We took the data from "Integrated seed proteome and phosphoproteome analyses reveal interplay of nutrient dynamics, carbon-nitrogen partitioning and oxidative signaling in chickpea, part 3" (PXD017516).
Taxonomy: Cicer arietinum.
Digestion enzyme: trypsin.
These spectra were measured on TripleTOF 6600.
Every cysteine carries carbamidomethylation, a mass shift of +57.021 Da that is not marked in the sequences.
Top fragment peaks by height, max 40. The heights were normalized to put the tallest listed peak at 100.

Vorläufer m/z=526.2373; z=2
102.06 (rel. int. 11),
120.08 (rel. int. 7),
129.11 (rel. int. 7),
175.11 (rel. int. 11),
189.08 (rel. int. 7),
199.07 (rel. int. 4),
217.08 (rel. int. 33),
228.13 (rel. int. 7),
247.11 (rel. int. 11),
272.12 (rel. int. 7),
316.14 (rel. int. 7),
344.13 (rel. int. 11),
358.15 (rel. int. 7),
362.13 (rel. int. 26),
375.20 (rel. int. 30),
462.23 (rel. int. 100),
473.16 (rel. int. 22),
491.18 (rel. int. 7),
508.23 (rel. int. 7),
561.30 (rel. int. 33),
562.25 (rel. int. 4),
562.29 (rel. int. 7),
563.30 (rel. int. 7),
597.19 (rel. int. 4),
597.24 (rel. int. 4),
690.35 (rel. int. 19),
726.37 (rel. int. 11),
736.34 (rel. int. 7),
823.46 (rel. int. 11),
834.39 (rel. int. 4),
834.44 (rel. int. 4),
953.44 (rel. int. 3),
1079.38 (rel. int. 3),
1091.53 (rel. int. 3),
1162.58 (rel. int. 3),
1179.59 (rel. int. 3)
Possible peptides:
* (pyro)-QYSEVSAER - 99%
Mods: cyclisation to pyroglutamate on the N-terminus
Monoisotopic mass: 1050.4618 Da
Precursor error: -1.7 ppm
Intensity explained: 48%
Bonds covered: 4 of 8
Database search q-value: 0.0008
Taxon: Cicer arietinum
Order not shown by the fragments: Q1-S3, A7-R9
Ion assignments:
m/z 375.20: y3 +AER
m/z 462.23: y4 +S
m/z 561.30: y5 +V
m/z 362.13: b3 +(pyro)-QYS
m/z 491.18: b4 +E
m/z 344.13: b3-H2O
m/z 247.11: a2